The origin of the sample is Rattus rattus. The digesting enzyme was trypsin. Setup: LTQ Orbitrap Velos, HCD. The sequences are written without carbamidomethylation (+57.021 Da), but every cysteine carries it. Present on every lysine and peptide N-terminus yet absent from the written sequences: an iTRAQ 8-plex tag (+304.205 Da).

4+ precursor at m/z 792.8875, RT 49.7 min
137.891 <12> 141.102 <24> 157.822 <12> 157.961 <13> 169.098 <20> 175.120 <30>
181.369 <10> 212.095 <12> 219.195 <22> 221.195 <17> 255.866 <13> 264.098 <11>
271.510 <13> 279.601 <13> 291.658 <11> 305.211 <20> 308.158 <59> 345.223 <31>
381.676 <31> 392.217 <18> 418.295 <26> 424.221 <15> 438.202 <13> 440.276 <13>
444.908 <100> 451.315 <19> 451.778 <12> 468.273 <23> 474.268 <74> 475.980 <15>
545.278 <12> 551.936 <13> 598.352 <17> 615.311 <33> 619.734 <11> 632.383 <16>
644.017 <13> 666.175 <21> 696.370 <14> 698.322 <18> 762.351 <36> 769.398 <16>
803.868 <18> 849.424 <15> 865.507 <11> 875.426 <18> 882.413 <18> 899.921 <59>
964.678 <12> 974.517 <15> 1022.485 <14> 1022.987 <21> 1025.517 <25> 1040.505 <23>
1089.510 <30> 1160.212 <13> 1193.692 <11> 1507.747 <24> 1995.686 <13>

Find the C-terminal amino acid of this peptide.
Arginine, i.e. R.

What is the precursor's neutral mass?
In daltons, 3167.521, from (m/z − 1.00728) × 4.

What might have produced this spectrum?
  YM[Oxidation]M[Oxidation]IVDPAISSSGPAGSYRPYDEGLR [0.99]

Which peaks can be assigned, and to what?
175.120 y1 | 305.211 intact tag | 345.223 y3 | 438.202 y11+++ | 440.276 a1 | 468.273 b1 | 474.268 y4 | 615.311 b2 | 762.351 b3 | 769.398 y14++ | 803.868 y15-H2O++ | 849.424 y7 | 875.426 b4 | 899.921 y17++ | 974.517 b5 | 1025.517 b6-CH4SO | 1040.505 y20++ | 1089.510 b6

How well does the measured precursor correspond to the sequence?
Taking 792.8875 as the calculated m/z, the error equals 0.0 ppm.

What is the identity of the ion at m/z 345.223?
What appears at m/z 345.223 is y3, namely the last 3 residues (GLR), charge 1+.

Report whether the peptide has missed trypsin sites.
The peptide contains none.